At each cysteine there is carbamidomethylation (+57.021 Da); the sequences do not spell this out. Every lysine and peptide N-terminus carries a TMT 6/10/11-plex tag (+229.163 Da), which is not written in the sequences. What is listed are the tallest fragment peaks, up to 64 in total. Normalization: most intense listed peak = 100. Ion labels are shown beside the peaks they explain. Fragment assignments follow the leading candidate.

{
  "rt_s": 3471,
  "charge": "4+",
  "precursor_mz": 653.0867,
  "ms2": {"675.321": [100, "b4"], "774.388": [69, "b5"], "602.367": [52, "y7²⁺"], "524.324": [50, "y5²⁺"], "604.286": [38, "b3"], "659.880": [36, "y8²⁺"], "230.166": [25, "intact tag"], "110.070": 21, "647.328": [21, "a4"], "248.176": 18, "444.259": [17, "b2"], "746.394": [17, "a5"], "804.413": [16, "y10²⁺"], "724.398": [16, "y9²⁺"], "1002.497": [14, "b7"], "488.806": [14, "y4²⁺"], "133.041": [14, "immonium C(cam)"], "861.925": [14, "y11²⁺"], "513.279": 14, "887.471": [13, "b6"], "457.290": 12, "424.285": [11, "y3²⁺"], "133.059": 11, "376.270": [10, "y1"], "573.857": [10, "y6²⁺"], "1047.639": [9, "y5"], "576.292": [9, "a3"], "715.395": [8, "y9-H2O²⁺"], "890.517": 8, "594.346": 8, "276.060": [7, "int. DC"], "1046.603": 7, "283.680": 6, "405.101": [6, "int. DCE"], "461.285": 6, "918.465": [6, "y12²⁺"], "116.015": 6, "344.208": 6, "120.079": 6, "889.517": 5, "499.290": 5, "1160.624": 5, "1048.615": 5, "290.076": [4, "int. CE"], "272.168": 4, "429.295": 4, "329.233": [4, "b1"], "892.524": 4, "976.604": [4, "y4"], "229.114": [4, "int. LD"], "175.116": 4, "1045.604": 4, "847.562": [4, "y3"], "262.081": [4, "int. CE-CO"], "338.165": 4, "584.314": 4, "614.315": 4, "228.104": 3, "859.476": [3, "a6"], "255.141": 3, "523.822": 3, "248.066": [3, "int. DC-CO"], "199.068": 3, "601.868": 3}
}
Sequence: VDCAVLDCEDGVAENKK 99%
Chemical formula: C101[13C]12H188N25[15N]3O37S2
Cleavages seen: 15 of 16
Precursor neutral mass: 2608.318 Da

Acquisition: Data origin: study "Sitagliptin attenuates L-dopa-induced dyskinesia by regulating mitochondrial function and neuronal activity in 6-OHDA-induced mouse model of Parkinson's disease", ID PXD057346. Sampled organism(s): Mus musculus. Sample conditions: run type: fraction series; material: striatum; mixed conditions: vehicle + L-dopa and sitagliptin + L-dopa; fraction: fraction 07. Digestion: trypsin. Data were collected with HCD fragmentation on Orbitrap Exploris 240.